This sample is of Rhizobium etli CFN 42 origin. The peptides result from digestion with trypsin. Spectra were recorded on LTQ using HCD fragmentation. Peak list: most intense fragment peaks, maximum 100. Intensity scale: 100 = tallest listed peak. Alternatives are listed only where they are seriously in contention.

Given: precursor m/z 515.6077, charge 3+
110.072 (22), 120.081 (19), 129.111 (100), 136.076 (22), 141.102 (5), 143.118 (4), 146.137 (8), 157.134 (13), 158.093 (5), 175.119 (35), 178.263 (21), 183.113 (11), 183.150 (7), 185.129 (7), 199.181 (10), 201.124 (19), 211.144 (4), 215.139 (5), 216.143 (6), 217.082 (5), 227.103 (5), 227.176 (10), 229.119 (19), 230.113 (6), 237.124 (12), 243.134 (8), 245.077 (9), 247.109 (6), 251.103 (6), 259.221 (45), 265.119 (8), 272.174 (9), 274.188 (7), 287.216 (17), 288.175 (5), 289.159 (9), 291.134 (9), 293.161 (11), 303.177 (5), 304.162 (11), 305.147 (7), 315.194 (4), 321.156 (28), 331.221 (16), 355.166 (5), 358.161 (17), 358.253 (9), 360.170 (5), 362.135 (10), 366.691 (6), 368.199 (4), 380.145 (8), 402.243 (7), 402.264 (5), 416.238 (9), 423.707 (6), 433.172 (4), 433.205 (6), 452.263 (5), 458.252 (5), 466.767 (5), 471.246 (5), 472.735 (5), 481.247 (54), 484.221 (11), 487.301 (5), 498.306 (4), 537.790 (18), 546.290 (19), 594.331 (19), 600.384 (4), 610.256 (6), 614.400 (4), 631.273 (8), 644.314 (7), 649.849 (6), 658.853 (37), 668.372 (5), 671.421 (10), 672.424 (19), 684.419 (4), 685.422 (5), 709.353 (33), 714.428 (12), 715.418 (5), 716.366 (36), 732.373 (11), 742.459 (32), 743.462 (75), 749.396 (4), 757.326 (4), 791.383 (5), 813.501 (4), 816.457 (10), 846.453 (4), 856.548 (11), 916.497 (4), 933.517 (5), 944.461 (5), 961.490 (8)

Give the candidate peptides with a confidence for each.
LDELIPEFAADRR, 99%

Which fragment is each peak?
* 175.119 = y1
* 331.221 = y2
* 368.199 = y6^2
* 961.490 = y8
* 481.247 = y8^2
* 537.790 = y9^2
* 594.331 = y10^2
* 658.853 = y11^2
* 716.366 = y12^2
* 229.119 = b2
* 358.161 = b3
* 471.246 = b4
* 158.093 = y1-NH3
* 944.461 = y8-NH3
* 472.735 = y8-NH3^2
* 649.849 = y11-H2O^2
* 201.124 = a2
* 631.273 = internal PEFAAD
* 120.081 = immonium F

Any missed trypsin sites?
No cut occurred after R12, so the count is 1.

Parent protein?
Hypothetical conserved protein (RHE_CH02434, Q2K7H4), residues 87 to 99.

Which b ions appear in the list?
b2, b3 and b4.